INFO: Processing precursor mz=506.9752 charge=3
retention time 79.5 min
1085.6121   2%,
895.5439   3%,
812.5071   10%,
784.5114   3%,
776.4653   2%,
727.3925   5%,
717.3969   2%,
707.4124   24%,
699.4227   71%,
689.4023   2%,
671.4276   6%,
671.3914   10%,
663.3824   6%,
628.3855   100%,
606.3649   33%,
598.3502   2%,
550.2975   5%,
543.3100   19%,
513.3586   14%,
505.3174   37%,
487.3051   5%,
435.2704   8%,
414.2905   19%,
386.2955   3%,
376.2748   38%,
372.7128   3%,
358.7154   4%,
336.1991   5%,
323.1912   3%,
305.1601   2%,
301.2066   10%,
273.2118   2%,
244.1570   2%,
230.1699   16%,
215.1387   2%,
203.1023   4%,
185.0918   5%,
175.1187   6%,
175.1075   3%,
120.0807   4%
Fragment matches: 175.1075 TT-CO internal | 185.0918 TT-H2O internal | 203.1023 TT internal | 215.1387 LT internal | 230.1699 cleaved tag | 244.1570 y2-H2O++ | 273.2118 a1+ | 301.2066 b1+ | 376.2748 y1+ | 386.2955 a2+ | 414.2905 b2+ | 487.3051 y2-H2O+ | 505.3174 y2+ | 513.3586 b3+ | 606.3649 y3+ | 628.3855 b4+ | 671.4276 a5+ | 689.4023 y4-H2O+ | 699.4227 b5+ | 707.4124 y4+ | 784.5114 a6+ | 812.5071 b6+ | 895.5439 b7-H2O+
Plausible peptides:
1. (+229.16)-ALVDALTTEK(+229.16) (0.99)
Modifications: a TMT 6/10/11-plex tag on the N-terminus and a TMT 6/10/11-plex tag on K10
Molecular formula: C62[13C]8H121N13[15N]2O21
Calculated monoisotopic mass: 1517.9071 Da
Explained intensity: 82%
Source protein: Short stop, isoform H (shot, A1Z9J3)
Species: Drosophila melanogaster
Observed mass: 1517.904 Da

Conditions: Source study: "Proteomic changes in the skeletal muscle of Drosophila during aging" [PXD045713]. Sample: Drosophila melanogaster. Recorded for this sample: run type: fraction series; strain: w1118; material: thorax (skeletal muscle), male; mixed conditions: age 1 week and 8 weeks; fraction: 1. The proteins were cleaved with trypsin. Measured on Orbitrap Fusion (HCD).